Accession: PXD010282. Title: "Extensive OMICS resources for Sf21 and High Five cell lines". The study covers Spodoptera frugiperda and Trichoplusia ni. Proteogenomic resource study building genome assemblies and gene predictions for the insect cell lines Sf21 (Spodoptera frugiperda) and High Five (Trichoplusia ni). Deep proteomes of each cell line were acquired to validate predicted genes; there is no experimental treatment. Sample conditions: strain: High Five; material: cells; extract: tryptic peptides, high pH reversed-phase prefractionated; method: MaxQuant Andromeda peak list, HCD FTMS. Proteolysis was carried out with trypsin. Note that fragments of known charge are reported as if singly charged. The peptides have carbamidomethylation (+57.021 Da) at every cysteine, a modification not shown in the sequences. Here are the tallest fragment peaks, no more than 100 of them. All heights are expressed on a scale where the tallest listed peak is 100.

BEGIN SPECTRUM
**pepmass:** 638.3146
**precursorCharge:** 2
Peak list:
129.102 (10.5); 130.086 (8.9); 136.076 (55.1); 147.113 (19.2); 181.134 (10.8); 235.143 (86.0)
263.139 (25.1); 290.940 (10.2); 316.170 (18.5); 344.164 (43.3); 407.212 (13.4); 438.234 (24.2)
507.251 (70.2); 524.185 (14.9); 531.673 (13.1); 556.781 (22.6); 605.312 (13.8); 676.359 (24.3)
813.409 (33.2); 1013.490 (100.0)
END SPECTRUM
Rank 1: YVAEHATDELK
Match probability: 99%
Elemental formula: C56H86N14O20; Intensity explained: 81%; Protein match: Protein disulfide-isomerase (LOC113501793, A0A7E5WEJ6); Location: 467-477; Stretches of unproven order: A3-E4, T7-L10
Peaks accounted for: y_1-H2O at 129.102 | y_1-NH3 at 130.086 | immonium Y at 136.076 | y_1 at 147.113 | a_2 at 235.143 | b_2 at 263.139 | b_3-H2O at 316.170 | y_7++ at 407.212 | y_9++ at 507.251 | y_10++ at 556.781 | y_5 at 605.312 | y_6 at 676.359 | y_7 at 813.409 | y_9 at 1013.490